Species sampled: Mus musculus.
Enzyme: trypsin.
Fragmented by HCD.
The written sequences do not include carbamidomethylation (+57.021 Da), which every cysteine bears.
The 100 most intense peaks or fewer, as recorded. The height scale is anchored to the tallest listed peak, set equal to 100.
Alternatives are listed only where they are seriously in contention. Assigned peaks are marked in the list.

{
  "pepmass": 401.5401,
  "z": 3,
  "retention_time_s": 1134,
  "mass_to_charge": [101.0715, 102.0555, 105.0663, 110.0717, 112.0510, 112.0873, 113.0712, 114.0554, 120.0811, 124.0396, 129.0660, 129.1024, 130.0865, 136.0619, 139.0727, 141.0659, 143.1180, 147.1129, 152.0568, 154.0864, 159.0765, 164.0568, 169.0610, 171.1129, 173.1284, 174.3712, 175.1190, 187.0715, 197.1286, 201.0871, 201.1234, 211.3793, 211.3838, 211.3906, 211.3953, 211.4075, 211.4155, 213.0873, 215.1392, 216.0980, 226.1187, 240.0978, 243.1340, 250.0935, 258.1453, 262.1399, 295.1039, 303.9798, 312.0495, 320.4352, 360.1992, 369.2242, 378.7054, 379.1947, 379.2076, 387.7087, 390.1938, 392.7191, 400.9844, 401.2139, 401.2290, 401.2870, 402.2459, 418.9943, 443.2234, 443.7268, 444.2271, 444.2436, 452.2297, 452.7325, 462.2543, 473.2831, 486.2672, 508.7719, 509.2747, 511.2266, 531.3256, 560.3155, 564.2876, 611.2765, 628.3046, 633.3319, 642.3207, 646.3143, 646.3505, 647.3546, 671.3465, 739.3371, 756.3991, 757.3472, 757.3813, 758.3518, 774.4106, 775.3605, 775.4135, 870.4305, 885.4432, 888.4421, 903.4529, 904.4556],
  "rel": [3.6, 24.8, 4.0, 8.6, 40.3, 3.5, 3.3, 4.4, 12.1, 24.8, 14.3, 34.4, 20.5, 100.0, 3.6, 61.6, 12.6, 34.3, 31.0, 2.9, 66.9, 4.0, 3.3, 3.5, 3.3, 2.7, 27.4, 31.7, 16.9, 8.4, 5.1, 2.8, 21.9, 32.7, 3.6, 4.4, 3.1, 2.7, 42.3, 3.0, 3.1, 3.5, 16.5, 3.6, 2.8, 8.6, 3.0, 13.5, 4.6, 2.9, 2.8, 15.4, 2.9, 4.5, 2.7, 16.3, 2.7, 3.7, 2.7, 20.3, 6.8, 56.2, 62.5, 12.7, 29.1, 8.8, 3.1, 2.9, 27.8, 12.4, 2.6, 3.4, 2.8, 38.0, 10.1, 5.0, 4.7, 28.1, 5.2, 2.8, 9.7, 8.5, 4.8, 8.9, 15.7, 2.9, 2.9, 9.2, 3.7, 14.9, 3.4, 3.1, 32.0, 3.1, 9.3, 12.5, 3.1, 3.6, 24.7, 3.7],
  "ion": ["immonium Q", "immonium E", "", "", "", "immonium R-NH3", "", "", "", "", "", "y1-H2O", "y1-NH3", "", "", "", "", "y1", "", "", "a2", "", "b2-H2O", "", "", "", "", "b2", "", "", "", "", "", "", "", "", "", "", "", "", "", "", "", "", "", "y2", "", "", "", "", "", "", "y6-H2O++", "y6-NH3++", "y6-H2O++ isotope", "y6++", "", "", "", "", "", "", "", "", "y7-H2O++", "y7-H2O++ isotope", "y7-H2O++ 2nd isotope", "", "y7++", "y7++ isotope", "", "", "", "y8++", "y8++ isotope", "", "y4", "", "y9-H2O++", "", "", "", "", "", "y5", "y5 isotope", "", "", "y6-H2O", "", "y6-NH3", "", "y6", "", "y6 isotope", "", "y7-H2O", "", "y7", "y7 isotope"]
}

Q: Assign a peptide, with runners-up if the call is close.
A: GEIEQDRIDK, very high, 99%

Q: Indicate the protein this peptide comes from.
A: Calcium-transporting ATPase (Atp2b2, D5L240), residues 771 to 780.

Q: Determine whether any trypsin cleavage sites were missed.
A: n = 1; after R7.